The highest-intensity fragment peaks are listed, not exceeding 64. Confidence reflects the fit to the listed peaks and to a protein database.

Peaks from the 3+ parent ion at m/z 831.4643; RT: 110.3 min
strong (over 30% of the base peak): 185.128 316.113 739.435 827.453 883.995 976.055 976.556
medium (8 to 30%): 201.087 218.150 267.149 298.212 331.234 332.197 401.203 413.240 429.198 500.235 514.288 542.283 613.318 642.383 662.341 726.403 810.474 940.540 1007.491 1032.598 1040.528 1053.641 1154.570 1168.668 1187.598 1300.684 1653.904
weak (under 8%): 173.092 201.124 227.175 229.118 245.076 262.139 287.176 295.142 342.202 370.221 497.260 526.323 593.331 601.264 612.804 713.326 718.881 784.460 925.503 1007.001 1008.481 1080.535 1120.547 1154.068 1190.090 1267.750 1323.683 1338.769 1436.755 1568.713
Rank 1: AEDLLALLPSMAVDLRPQEVLAK (99%)
PTMs: none
Intensity explained: 61%
Cleavages seen: 13 of 22
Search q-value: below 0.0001
Source protein: Asparaginase (Pden_4244, A1B9W4)
Residues the ladder does not order: A1-E2, P9-M11, A12-V13, L15-R16, P17-V20, A22-K23
Ions assigned: 218.15: y2, 331.23: y3, 784.46: y7, 1053.64: y9, 1168.67: y10, 1338.77: y12, 1653.90: y15, 827.45: y15(2+), 884.00: y16(2+), 976.06: y18(2+), 1032.60: y19(2+), 201.09: b2, 316.11: b3, 429.20: b4, 542.28: b5, 613.32: b6, 726.40: b7, 201.12: y2-17, 173.09: a2, 401.20: a4, 514.29: a5, 227.18: internal LL, 229.12: internal DL, 245.08: internal ED, 298.21: internal LLA, 342.20: internal DLL, 413.24: internal DLLA, 601.26: internal PSMAVD, 976.56: y18(2+) isotope
Probable co-eluting peptide: IAFFFDEAHLLFDDAPPALVDK (3+, m/z 831.09): 185.13: b2, 262.14: y2, 332.20: b3, 642.38: y6, 739.44: y7, 810.47: y8, 925.50: y9, 1040.53: y10, 1187.60: y11, 1300.68: y12

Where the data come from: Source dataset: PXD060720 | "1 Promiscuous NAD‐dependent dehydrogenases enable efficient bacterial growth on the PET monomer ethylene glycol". The sample comes from Paracoccus denitrificans SD1. Conditions of this sample: material: cells. Proteolysis: trypsin. Fragmentation was carried out by HCD, with Orbitrap Exploris 480 as the instrument.